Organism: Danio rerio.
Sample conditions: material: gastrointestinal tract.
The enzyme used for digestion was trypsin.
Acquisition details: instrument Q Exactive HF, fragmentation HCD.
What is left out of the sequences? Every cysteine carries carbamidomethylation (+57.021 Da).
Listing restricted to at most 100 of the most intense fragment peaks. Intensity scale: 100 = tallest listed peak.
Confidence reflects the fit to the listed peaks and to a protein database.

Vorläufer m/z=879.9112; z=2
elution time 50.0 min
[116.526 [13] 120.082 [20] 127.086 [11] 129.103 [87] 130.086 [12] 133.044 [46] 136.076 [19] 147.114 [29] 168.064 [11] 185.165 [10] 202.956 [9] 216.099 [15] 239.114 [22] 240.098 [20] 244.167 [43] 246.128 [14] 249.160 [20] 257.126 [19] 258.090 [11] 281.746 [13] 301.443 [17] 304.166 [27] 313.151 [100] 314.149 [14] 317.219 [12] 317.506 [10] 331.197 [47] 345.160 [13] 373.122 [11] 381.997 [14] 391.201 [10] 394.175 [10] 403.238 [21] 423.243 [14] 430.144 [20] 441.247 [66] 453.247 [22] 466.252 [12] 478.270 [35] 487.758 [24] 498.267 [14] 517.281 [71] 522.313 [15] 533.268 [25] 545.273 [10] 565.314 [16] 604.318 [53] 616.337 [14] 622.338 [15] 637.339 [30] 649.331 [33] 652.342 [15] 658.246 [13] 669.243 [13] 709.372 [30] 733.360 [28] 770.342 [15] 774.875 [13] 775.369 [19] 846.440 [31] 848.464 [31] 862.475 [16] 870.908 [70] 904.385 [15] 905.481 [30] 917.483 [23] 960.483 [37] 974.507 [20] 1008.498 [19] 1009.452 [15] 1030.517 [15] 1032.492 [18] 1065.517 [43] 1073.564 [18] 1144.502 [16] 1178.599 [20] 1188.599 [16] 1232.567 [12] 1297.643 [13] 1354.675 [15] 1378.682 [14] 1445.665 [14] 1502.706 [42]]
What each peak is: y1-H2O = 129.10, y1-NH3 = 130.09, imm. C(cam) = 133.04, y1 = 147.11, b2-H2O = 239.11, b2-NH3 = 240.10, b2 = 257.13, b3 = 314.15, int. PCD = 373.12, b4-NH3 = 394.18, int. GPCD = 430.14, y4 = 517.28, y5 = 604.32, b6-NH3 = 669.24, y6 = 733.36, y7 = 846.44, parent-H2O²⁺ = 870.91, y8 = 960.48, b9-NH3 = 1009.45, y9 = 1073.56, y10 = 1188.60, y12 = 1445.67, y13 = 1502.71
What it could be:
#1 QQGPCDLNLESPCLK, 0.99
Modifications: only the fixed ones
Theoretical neutral mass: 1757.8077 Da
Precursor mass error: +0.1 ppm
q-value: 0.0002
From protein: Agrin (agrn, A0A8M9PKT2)
Residues: 461-475
Measured neutral mass: 1757.808 Da
Residues whose order the peaks leave open: P4-C5, P12-L14